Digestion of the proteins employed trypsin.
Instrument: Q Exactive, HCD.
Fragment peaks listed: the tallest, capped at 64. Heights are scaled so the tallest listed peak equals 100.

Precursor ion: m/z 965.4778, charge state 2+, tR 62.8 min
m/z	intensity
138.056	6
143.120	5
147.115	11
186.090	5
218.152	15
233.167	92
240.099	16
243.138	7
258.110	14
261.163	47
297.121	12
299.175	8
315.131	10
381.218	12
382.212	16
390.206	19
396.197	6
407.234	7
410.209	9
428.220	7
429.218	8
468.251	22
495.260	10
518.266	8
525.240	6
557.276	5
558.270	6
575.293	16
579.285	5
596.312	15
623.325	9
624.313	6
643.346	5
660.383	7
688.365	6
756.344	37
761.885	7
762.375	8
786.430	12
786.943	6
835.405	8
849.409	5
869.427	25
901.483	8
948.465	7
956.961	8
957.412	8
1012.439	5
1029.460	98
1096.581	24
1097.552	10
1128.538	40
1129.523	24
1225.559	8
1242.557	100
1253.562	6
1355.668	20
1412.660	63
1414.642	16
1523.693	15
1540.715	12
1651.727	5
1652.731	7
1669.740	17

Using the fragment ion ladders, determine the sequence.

Neutral precursor mass: 1928.941 Da, from m/z 965.4778 at charge 2+.

y ladder from the C-terminus, baseline water + proton = 19.018:
y1 147.115: +128.097 = K
y2 218.152: +71.037 = A
y3 381.218: +163.066 = Y
y4 468.251: +87.033 = S
y5 596.312: +128.061 = Q
y6 756.344: +160.032 = C(+57.02)
y7 869.427: +113.083 = L/I
y8 1029.460: +160.033 = C(+57.02)
y9 1128.538: +99.078 = V
y11 1355.668: +227.130 = perhaps A + R, or L/I + N, or Q + V (order unknown)
Intact peptide (MH+) less the final y ion: 574.28 = unidentified residues

b series | from N-terminus | start H+ (1.007):
b2 261.163: +260.156 = perhaps F + L/I (order unknown)
b3 390.206: +129.043 = E
b4 518.266: +128.060 = Q
b5 575.293: +57.027 = G
b6 688.365: +113.072 = L/I
b8 901.483: +213.118 = perhaps G + R, or N + V (order unknown)

Joining the ladders at b 688.365 and y 1128.538: 114.05 = N

The steps fix <gap 260.156>EQGLNVC[+57.0215]LC[+57.0215]QSYAK, where a mass stands for residues that they leave open. Mass does not tell L from I, so L stands for either.

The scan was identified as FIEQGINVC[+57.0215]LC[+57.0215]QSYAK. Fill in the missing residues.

- FI: calculated 260.152, observed 260.156
Whole peptide: calculated 1928.912 Da, measured 1928.941.

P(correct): 0.99
Fragment annotation: y(1) = 147.115, int. QG = 186.090, y(2) = 218.152, a(2) = 233.167, int. EQ-H2O = 240.099, int. IE = 243.138, int. EQ = 258.110, b(2) = 261.163, int. EQG-H2O = 297.121, int. QGI = 299.175, int. EQG = 315.131, y(3) = 381.218, b(3) = 390.206, int. IEQG = 428.220, y(4) = 468.251, b(4) = 518.266, b(5)-H2O = 557.276, b(5)-NH3 = 558.270, b(5) = 575.293, y(5)-NH3 = 579.285, y(5) = 596.312, a(6) = 660.383, b(6) = 688.365, y(6) = 756.344, y(13)-NH3 2+ = 762.375, y(14) 2+ = 835.405, y(7) = 869.427, b(8) = 901.483, prec-NH3 2+ = 956.961, y(8)-NH3 = 1012.439, y(8) = 1029.460, y(9) = 1128.538, y(10)-NH3 = 1225.559, y(10) = 1242.557, y(11) = 1355.668, y(12) = 1412.660, y(13)-NH3 = 1523.693, y(13) = 1540.715, y(14)-NH3 = 1652.731